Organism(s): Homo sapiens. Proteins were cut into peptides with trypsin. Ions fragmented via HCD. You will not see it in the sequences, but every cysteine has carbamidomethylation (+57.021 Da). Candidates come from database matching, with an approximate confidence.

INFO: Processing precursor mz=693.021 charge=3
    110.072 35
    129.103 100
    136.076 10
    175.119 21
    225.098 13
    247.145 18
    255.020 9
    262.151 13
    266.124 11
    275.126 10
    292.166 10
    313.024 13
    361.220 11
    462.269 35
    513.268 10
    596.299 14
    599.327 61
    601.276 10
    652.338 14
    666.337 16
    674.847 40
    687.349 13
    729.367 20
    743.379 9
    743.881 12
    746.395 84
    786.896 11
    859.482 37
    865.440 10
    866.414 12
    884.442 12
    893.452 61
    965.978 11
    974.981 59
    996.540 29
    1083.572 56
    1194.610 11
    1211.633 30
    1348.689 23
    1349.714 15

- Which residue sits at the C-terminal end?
  R, arginine.

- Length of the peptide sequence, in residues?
  The peptide is 18 residues long.

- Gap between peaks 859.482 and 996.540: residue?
  The match is histidine (H): gap 137.058, residue mass 137.059.

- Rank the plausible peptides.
  KYGGVSHHQSHLFHTVSR - high, 99%

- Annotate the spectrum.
  110.072 imm(H) | 136.076 imm(Y) | 175.119 y1 | 225.098 internal SH | 262.151 y2 | 266.124 internal HQ | 275.126 internal HH | 292.166 b2 | 361.220 y3 | 462.269 y4 | 599.327 y5 | 601.276 b11-17^2 | 666.337 b12^2 | 674.847 y11^2 | 687.349 p-17^3 | 729.367 b7 | 743.379 y12^2 | 743.881 y12^2 isotope | 746.395 y6 | 786.896 y13^2 | 859.482 y7 | 884.442 y16-18^2 | 893.452 y16^2 | 965.978 y17-18^2 | 974.981 y17^2 | 996.540 y8 | 1083.572 y9 | 1194.610 y10-17 | 1211.633 y10 | 1348.689 y11